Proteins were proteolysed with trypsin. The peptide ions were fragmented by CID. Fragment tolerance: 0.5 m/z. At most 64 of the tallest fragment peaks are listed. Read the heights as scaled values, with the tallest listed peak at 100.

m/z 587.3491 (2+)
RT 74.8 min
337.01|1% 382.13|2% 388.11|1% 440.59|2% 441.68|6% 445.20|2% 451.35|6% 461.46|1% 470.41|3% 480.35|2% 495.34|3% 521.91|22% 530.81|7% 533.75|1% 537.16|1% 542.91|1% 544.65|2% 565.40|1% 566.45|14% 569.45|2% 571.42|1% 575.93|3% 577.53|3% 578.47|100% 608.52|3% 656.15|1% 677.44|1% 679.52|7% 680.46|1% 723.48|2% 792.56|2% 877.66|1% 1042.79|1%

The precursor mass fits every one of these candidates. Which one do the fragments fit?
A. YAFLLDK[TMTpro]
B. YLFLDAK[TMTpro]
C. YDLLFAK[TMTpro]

A - YAFLLDK[TMTpro]. Counting the matched b and y ions gives 9 for A, 4 for B and 3 for C.

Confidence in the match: 0.98
Identified fragments: {"b_3": 382.13, "y_1": 451.35, "y_5++": 470.41, "b_4": 495.34, "y_2": 566.45, "parent-H2O++": 578.47, "b_5": 608.52, "y_3": 679.52, "y_3 isotope": 680.46, "b_6": 723.48, "y_4": 792.56}